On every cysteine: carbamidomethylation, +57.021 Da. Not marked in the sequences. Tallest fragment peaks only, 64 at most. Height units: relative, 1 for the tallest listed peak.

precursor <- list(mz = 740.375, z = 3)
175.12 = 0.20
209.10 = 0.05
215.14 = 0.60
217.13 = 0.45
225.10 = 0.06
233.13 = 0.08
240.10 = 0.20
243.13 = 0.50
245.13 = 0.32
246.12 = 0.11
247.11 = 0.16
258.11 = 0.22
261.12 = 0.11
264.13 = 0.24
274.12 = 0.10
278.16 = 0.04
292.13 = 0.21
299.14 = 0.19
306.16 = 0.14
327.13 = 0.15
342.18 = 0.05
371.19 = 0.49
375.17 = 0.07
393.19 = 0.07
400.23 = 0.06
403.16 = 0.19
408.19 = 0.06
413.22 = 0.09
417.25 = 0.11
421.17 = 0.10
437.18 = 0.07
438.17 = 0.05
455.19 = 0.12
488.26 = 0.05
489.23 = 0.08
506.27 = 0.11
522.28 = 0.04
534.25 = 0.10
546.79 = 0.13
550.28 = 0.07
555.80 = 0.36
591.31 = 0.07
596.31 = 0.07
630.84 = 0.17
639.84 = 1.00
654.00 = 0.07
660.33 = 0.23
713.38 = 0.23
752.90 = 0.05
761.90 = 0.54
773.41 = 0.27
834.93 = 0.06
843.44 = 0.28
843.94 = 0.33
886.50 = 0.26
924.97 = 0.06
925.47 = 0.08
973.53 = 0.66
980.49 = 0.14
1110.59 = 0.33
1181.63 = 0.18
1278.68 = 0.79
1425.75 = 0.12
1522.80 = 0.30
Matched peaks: {"y1+ +R": 175.12, "y3+ +LE": 417.25, "y5+ +NE": 660.33, "y6+ +I": 773.41, "y7+ +L": 886.50, "y8+ +S": 973.53, "y9+ +H": 1110.59, "y9++": 555.80, "y10+ +A": 1181.63, "y10++": 591.31, "y11+ +P": 1278.68, "y11++": 639.84, "y12+ +F": 1425.75, "y12++": 713.38, "y13+ +P": 1522.80, "y13++": 761.90, "y14++ +Y": 843.44, "y15++ +Y": 924.97, "b2+ +IE": 243.13, "b3+ +Q": 371.19, "b4+ +Y": 534.25, "y9-H2O++": 546.79, "y11-H2O++": 630.84, "y13-H2O++": 752.90, "y16-NH3++": 980.49, "a2+": 215.14, "internal AH": 209.10, "internal PF-CO": 217.13, "internal HS": 225.10, "internal YP-CO": 233.13, "internal EQ-H2O": 240.10, "internal PF": 245.13, "internal EQ": 258.11, "internal YP": 261.12, "internal QY-CO": 264.13, "internal QY": 292.13, "internal YY-CO": 299.14, "internal PAH": 306.16, "internal YY": 327.13, "internal PFP": 342.18, "internal PAHS": 393.19, "internal EQY-H2O": 403.16, "internal YPF": 408.19, "internal PFPA": 413.22, "internal EQY": 421.17, "internal QYY": 455.19, "internal PFPAH": 550.28, "y14++ isotope": 843.94, "y15++ isotope": 925.47}
Peptide: IEQYYPFPAHSLINELER
How sure: firm
Calculated monoisotopic mass: 2218.1059 Da; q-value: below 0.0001; Protein match: 2-oxoglutarate dehydrogenase E1 component (sucA, Q5LXC7); Protein's organism: Ruegeria pomeroyi; Precursor neutral mass: 2218.103 Da

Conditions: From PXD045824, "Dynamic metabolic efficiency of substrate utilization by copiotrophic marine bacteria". Organisms in this study: Alteromonas macleodii and Ruegeria pomeroyi DSS-3. Experimental condition: strain: DSS-3; material: cells; medium: acetate. Protease used: trypsin. Measured on Orbitrap Fusion.